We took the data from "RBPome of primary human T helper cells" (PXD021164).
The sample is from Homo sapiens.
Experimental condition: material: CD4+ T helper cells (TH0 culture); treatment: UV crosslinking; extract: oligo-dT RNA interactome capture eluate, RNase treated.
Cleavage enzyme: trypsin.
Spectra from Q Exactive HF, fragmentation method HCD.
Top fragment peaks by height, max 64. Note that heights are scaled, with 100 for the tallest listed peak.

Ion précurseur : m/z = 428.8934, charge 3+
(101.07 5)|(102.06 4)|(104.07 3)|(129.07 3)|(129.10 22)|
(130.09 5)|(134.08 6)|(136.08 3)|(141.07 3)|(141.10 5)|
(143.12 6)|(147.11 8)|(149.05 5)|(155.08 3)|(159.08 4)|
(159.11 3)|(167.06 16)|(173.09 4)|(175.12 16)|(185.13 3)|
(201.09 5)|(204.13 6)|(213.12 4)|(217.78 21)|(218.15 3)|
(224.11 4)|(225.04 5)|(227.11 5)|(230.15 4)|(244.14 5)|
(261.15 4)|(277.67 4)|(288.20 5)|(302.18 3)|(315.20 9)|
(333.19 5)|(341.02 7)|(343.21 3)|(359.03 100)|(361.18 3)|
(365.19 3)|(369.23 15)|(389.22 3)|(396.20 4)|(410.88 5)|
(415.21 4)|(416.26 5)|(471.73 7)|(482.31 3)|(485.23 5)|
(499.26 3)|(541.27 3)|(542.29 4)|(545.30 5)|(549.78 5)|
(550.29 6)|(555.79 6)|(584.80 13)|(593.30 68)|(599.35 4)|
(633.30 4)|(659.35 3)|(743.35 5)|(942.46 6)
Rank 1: VSRPE(cam)NEQLR
P(correct): 0.70
Close rivals: none close
Observed mass: 1283.658 Da
Fragment annotation: 101.07 -> Imm-Q; 102.06 -> Imm-E; 159.11 -> a2; 175.12 -> y1; 288.20 -> y2; 343.21 -> b3; 416.26 -> y3; 471.73 -> y7++; 485.23 -> internal-NEQL; 541.27 -> y8-NH3++; 545.30 -> y4; 549.78 -> y8++; 550.29 -> y8++ isotope; 555.79 -> b9++; 584.80 -> y9-NH3++; 593.30 -> y9++; 659.35 -> y5; 942.46 -> y7